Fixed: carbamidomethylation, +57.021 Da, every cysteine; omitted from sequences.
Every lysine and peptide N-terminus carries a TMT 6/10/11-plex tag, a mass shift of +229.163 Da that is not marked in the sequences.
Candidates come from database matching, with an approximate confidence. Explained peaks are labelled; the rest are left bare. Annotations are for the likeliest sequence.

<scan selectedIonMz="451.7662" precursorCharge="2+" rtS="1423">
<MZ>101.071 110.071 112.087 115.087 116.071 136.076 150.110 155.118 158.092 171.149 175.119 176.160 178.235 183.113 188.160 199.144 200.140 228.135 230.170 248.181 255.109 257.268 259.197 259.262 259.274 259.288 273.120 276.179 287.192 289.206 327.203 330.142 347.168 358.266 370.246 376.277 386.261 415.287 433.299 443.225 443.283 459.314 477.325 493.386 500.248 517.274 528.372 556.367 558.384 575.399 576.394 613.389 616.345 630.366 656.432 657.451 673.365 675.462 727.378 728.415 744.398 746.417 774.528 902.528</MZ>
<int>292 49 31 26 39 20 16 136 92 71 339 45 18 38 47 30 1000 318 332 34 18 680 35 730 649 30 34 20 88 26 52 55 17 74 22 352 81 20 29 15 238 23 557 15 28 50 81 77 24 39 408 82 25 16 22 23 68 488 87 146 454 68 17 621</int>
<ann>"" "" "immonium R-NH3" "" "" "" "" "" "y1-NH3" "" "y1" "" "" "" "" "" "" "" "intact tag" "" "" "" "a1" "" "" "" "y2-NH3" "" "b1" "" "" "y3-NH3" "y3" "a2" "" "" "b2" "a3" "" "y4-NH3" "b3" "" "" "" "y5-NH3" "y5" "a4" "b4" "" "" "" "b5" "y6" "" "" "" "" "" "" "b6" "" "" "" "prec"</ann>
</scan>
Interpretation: GVGLGDR [very strong, 99%]
Mods: only the fixed ones
Mass error: -0.6 ppm
Matched intensity: 27%
Backbone bonds with an ion: 6 of 6
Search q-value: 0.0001
Protein's organism: Bacillus subtilis
Neutral mass: 901.518 Da
Order taken from the database: none

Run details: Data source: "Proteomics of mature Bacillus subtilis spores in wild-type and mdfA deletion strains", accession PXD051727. The sample originates from Bacillus subtilis PY79. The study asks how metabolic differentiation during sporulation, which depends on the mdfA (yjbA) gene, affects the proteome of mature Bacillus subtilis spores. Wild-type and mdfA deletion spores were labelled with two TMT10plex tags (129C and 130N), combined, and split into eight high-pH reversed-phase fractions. Sample conditions: strain: PY79; material: mature spores; extract: high pH reversed-phase peptide fraction; fraction: 3. The proteins had been digested by trypsin. Instrument used: Orbitrap Fusion.